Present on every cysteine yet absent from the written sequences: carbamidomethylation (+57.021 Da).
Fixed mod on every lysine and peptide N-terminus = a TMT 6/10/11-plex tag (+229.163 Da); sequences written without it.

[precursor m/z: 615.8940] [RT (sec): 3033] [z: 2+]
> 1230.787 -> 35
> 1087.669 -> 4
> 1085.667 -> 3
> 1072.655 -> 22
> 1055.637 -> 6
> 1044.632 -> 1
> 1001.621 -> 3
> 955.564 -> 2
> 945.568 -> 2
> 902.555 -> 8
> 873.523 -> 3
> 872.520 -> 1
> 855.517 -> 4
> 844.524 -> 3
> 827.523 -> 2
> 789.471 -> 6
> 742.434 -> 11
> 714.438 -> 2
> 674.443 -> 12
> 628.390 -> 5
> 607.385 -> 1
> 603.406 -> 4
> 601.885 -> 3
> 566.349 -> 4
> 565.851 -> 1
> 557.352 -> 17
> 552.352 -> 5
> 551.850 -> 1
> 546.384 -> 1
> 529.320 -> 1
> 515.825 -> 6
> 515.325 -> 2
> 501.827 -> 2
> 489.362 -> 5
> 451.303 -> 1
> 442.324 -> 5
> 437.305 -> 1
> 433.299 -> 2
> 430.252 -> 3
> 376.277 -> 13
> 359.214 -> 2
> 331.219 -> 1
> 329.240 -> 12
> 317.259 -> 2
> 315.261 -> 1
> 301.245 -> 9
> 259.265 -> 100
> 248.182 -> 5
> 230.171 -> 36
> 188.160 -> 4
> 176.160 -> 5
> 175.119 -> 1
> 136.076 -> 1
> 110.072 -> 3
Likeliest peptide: VLDANIK
How sure: very high
Could also be: n/a
PTMs: only the fixed ones; Elemental formula: C50[13C]8H101N11[15N]2O15; Mass error: -1.2 ppm; Backbone bonds with an ion: 6 of 6; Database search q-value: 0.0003; Source protein: NADH dehydrogenase (ahpF, P42974); Organism: Bacillus subtilis; Precursor neutral mass: 1229.773 Da
Identified fragments: 230.171 [intact tag] | 1230.787 [parent] | 557.352 [b3] | 376.277 [y1] | 329.240 [b1] | 674.443 [y4] | 742.434 [b5] | 301.245 [a1] | 902.555 [y6] | 789.471 [y5] | 442.324 [b2] | 489.362 [y2] | 628.390 [b4] | 855.517 [b6] | 603.406 [y3] | 714.438 [a5] | 827.523 [a6] | 607.385 [parent-NH3²⁺]

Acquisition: The sample originates from Bacillus subtilis PY79. Sample details: strain: PY79; material: mature spores; extract: high pH reversed-phase peptide fraction; fraction: 5. For digestion, trypsin was used. The mass spectrometer used for acquisition was Orbitrap Fusion.